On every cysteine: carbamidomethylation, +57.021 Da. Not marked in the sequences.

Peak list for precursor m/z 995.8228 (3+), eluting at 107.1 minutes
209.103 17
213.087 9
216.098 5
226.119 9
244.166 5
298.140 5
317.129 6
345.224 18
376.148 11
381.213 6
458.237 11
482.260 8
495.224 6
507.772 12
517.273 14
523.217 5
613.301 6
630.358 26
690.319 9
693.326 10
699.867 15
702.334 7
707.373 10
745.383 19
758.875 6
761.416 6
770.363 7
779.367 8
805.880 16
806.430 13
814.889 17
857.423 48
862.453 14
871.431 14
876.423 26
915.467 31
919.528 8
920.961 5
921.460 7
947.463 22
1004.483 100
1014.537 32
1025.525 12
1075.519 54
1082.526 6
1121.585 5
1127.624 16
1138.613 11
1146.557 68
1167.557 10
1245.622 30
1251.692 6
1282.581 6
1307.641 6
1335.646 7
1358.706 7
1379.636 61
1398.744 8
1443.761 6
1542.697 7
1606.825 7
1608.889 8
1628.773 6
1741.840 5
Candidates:
#1 AHPPGADGLVVITTNYPDYFPFMTYAK 99%
Mods: none
Precursor mass error: +1.6 ppm
Share of listed intensity explained: 45%
Bond coverage: 13 of 26
From protein: Peptidase, M3 (Thimet oligopeptidase) family (MXAN_7104, Q1CWK6)
Assignments:
209.103 17 b2
213.087 9 internal PD
216.098 5 internal TN
226.119 9 internal PGA
244.166 5 unassigned
298.140 5 unassigned
317.129 6 unassigned
345.224 18 unassigned
376.148 11 internal YPD
381.213 6 y3
458.237 11 b10++
482.260 8 y4
495.224 6 internal PPGADG
507.772 12 b11++
517.273 14 unassigned
523.217 5 internal PDYF
613.301 6 y5
630.358 26 unassigned
690.319 9 y11++
693.326 10 unassigned
699.867 15 unassigned
702.334 7 unassigned
707.373 10 unassigned
745.383 19 unassigned
758.875 6 unassigned
761.416 6 unassigned
770.363 7 unassigned
779.367 8 unassigned
805.880 16 unassigned
806.430 13 unassigned
814.889 17 unassigned
857.423 48 y7
862.453 14 unassigned
871.431 14 unassigned
876.423 26 unassigned
915.467 31 b10
919.528 8 unassigned
920.961 5 unassigned
921.460 7 unassigned
947.463 22 unassigned
1004.483 100 y8
1014.537 32 b11
1025.525 12 unassigned
1075.519 54 unassigned
1082.526 6 unassigned
1121.585 5 unassigned
1127.624 16 b12
1138.613 11 unassigned
1146.557 68 unassigned
1167.557 10 y9
1245.622 30 unassigned
1251.692 6 unassigned
1282.581 6 y10
1307.641 6 unassigned
1335.646 7 unassigned
1358.706 7 unassigned
1379.636 61 y11
1398.744 8 unassigned
1443.761 6 b15
1542.697 7 y12
1606.825 7 b16
1608.889 8 unassigned
1628.773 6 unassigned
1741.840 5 unassigned
Likely also present: GVCPAEWMDSEDPLFILYTSGSTGKPK (3+), giving 244.166 y2 | 317.129 b3 | 761.416 y8 | 1025.525 y10 | 1138.613 y11 | 1251.692 y12

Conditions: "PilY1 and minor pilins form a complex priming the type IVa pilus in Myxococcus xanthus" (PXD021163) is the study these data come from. The sample comes from Myxococcus xanthus DK 1622. Recorded for this sample: strain: DK1622 derivative. Cleaved with trypsin. The instrument was Q Exactive.